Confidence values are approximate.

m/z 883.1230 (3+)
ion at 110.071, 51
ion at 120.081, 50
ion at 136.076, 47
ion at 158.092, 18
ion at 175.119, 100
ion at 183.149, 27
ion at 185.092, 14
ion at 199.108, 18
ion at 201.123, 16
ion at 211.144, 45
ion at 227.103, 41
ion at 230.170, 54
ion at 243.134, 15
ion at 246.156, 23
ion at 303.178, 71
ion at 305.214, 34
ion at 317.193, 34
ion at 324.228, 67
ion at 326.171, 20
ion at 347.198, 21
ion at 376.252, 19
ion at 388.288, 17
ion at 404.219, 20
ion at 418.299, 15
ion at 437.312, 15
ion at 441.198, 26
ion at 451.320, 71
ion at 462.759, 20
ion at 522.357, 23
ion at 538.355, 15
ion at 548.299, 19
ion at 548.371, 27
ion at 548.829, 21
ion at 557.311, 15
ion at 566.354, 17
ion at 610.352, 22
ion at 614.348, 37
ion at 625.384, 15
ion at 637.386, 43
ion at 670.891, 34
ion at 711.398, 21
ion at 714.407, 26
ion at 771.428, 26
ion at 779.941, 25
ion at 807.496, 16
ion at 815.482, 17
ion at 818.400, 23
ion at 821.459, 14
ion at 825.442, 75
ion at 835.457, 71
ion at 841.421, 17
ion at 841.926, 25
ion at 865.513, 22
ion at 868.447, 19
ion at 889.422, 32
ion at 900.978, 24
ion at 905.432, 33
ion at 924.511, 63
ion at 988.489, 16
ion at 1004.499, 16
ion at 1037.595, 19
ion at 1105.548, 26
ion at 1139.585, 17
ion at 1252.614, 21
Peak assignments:
Imm-F 120.081
y1-NH3 158.092
y1 175.119
y2 303.178
tag ion 305.214
b1 376.252
b3 610.352
b4 711.398
y7 818.400
b5 825.442
y8 905.432
b6 924.511
y9 1004.499
b7 1037.595
y10 1105.548
y11 1252.614
Sequences that fit:
#1 (tmtpro)-ASFTNVIETQFTVSGLTEDQR	99%
Monoisotopic mass: 2646.3462 Da | Error: +0.4 ppm | Protein: Titin (TTN, Q8WZ42) | Observed mass: 2646.347 Da | Residues whose order the peaks leave open: S2-F3, E8-Q10, G15-D19

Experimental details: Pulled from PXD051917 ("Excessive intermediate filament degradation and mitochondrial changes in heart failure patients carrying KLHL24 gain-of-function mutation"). The material is from Homo sapiens. Peptides were produced with trypsin as the protease. Fragmentation by HCD; spectra measured on Orbitrap Exploris 480.